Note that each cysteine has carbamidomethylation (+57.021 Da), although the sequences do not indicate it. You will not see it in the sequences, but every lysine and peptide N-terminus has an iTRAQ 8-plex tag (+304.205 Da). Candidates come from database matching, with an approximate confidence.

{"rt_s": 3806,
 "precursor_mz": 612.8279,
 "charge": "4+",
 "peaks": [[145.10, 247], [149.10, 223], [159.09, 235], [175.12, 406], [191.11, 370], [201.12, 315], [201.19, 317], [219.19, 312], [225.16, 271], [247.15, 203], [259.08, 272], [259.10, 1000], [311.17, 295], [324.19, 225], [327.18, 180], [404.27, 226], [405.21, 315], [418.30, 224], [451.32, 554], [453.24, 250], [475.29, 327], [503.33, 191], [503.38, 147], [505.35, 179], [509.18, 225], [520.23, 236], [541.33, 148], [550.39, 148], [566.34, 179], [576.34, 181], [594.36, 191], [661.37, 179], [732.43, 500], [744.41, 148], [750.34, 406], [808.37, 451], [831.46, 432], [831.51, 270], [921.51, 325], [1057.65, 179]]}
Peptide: LADGAVLIVDAAEGVMVN[Deamidated]TER - 85%
Elemental formula: C98[13C]7H178N27[15N]O36S
Monoisotopic mass: 2447.2884 Da
Share of listed intensity explained: 20%
Bonds covered: 7 of 20
Residues whose order the peaks leave open: A2-A5, V6-I8, V9-V15, M16-V17, T19-E20
Assignments:
mz,ion
175.12,y1 +R
405.21,y3 +TE
520.23,y4 +N[Deamidated]
750.34,y6 +MV
418.30,b1 +L
732.43,b5
1057.65,b8 +VLI

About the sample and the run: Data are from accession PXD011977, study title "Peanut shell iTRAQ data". The origin of the sample is Arachis hypogaea. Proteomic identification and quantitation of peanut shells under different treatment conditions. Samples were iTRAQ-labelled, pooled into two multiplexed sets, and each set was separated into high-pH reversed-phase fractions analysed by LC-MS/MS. Recorded for this sample: run type: fraction series; material: shell; extract: high-pH reversed-phase peptide fraction; itraq channels: mixed treatment conditions. The digestion used trypsin. For these measurements the instrument was TripleTOF 5600.